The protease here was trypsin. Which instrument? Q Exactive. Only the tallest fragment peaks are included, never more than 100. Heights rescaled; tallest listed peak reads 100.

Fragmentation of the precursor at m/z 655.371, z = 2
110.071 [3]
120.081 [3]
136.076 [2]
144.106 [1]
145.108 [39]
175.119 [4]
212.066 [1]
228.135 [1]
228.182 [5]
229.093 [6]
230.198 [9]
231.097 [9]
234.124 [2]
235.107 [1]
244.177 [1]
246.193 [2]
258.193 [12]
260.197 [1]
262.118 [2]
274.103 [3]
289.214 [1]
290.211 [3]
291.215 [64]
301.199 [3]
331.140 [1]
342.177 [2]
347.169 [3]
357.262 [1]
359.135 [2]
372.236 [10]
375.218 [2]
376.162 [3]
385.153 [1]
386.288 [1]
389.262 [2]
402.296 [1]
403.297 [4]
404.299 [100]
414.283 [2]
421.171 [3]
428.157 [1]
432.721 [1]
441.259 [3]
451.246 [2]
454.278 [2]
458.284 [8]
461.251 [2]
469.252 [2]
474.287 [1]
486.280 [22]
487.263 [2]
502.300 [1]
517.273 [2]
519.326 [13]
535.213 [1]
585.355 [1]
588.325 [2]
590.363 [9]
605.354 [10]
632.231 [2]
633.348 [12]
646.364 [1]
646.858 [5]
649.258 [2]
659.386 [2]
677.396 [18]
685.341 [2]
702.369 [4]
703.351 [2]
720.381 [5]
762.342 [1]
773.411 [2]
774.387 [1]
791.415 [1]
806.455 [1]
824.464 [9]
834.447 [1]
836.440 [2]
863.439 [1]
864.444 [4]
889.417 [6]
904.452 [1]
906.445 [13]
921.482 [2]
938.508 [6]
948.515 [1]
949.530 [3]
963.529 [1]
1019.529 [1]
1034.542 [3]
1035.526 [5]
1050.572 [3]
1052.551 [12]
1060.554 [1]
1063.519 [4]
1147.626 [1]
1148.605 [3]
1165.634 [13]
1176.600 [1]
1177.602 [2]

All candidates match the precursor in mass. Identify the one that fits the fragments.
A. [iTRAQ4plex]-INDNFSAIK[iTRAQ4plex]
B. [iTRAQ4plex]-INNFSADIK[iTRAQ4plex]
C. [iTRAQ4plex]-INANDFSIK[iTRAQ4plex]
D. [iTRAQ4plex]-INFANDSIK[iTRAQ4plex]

Choose B, [iTRAQ4plex]-INNFSADIK[iTRAQ4plex].

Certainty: almost certain
Marked peaks: {"y_2": 404.299, "y_1": 291.215, "intact tag": 145.108, "b_3": 486.280, "y_5": 677.396, "b_7": 906.445, "y_3": 519.326, "y_8": 1052.551, "b_1": 258.193, "b_4": 633.348, "b_2": 372.236, "a_4": 605.354, "a_1": 230.198, "y_6": 824.464, "y_4": 590.363, "a_3": 458.284, "b_7-NH3": 889.417, "y_7": 938.508, "int NN": 229.093, "y_8-NH3": 1035.526, "b_5": 720.381, "p-NH3^2+": 646.858, "b_5-H2O": 702.369, "int NNF": 376.162, "int FSAD": 421.171, "imm(F)": 120.081, "int SAD": 274.103, "y_8-H2O": 1034.542, "int NF-CO": 234.124, "y_7-NH3": 921.482, "y_5-H2O": 659.386, "b_6-H2O": 773.411, "int NF": 262.118, "b_5-NH3": 703.351, "b_3-NH3": 469.252, "b_6": 791.415, "b_8": 1019.529, "p-H2O^2+": 646.364, "y_6-H2O": 806.455, "b_6-NH3": 774.387, "y_3-NH3": 502.300, "int FS": 235.107, "y_2-H2O": 386.288}